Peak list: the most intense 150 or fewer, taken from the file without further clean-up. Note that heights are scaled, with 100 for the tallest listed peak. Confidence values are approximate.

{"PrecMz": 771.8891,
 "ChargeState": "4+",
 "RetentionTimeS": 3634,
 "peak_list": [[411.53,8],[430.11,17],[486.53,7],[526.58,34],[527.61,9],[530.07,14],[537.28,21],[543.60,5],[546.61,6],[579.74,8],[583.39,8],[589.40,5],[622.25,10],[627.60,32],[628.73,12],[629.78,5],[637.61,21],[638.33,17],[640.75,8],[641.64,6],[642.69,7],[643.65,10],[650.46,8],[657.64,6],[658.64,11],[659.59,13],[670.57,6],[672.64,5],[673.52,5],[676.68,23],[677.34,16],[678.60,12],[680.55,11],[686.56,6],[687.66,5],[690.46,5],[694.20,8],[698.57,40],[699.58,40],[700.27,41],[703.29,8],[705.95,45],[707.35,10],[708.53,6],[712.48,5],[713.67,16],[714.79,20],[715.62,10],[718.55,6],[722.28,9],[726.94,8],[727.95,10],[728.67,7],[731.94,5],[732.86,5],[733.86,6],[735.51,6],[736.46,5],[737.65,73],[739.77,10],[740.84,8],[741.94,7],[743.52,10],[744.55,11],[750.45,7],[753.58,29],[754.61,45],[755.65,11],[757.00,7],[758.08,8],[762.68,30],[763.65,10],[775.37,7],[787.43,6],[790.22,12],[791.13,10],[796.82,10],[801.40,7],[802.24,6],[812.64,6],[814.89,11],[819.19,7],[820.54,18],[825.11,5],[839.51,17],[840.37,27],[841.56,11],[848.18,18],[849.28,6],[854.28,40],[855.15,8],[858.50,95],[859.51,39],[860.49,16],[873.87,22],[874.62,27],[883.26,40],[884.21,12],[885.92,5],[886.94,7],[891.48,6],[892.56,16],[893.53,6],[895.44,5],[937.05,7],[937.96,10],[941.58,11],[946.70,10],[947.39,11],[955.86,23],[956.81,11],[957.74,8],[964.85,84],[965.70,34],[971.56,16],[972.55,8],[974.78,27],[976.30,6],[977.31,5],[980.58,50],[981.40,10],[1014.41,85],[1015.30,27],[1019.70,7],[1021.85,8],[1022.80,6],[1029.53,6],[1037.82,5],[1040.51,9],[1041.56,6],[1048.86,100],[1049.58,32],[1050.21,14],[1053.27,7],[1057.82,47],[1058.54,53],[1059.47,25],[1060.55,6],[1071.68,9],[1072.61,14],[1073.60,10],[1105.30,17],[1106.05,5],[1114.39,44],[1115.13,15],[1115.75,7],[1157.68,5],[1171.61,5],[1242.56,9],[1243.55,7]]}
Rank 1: KLTAWGGIDALTHALESYVSIC(+57.02)ATDYTK
P(correct): 99%
Mods: carbamidomethylation on C22; Elemental formula: C138H214N34O44S; Theoretical neutral mass: 3083.5274 Da; Precursor error: -0.0 ppm; Explained intensity: 28%; Bond coverage: 10 of 27; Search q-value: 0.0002; Observed mass: 3083.527 Da; Order taken from the database: K1-G6, G7-S17, Y26-K28
What each peak is:
m/z 411.53: y3
m/z 526.58: y4
m/z 527.61: y4 isotope
m/z 627.60: y5
m/z 628.73: y5 isotope
m/z 657.64: b6
m/z 680.55: y6-H2O
m/z 698.57: y6
m/z 858.50: y7
m/z 859.51: y7 isotope
m/z 883.26: b17++
m/z 964.85: b18++
m/z 971.56: y8
m/z 972.55: y8 isotope
m/z 1014.41: b19++
m/z 1057.82: b20++
m/z 1058.54: y9
m/z 1059.47: y9 isotope
m/z 1114.39: b21++
m/z 1157.68: y10

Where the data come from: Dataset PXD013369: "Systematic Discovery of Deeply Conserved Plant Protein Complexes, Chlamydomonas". Organism(s): Chlamydomonas reinhardtii. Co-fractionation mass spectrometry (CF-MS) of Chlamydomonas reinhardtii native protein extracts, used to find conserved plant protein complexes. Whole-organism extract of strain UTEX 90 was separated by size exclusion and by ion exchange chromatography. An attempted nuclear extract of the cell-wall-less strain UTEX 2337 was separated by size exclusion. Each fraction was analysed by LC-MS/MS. Recorded for this sample: run type: fraction series; material: whole cells; fraction: 50. Enzymatic digestion was performed using trypsin. Fragmentation by CID. Low-resolution MS/MS; allow 0.5 m/z on fragment masses.